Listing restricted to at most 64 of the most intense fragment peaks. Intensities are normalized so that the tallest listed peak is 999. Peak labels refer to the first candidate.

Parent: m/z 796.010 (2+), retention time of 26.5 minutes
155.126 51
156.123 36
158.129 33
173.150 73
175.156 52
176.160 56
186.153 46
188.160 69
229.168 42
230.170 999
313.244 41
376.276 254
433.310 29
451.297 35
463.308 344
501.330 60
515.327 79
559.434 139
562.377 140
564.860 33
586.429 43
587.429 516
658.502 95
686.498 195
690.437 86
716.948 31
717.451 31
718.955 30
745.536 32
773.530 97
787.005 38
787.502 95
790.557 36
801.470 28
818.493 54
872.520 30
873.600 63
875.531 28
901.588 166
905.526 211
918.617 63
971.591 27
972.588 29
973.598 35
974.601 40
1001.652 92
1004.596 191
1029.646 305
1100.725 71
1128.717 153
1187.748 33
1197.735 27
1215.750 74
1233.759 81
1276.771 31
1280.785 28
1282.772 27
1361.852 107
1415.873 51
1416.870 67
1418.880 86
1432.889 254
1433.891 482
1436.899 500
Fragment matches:
376.276  y_1
463.308  y_2
562.377  y_3
690.437  y_4
818.493  y_5
905.526  y_6
1004.596  y_7
587.429  b_1
686.498  b_2
773.530  b_3
901.588  b_4
451.297  b_4++
1029.646  b_5
515.327  b_5++
1128.717  b_6
564.860  b_6++
1215.750  b_7
801.470  y_5-NH3
1197.735  b_7-H2O
559.434  a_1
658.502  a_2
745.536  a_3
1001.652  a_5
1100.725  a_6
1187.748  a_7
787.005  p-H2O++
787.502  p-NH3++
230.170  cleaved tag
Proposed sequence: (tmt)-K(tmt)VSQQVSK(tmt)
P(correct): 90%
Other possibilities: none found
Intensity explained: 62% | Neutral mass: 1590.005 Da | Residues whose order the peaks leave open: none

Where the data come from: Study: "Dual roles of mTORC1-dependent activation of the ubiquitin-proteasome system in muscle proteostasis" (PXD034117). The sample was sourced from Mus musculus. Sample conditions: material: skeletal muscle. enzyme=trypsin. The instrument was Q Exactive HF.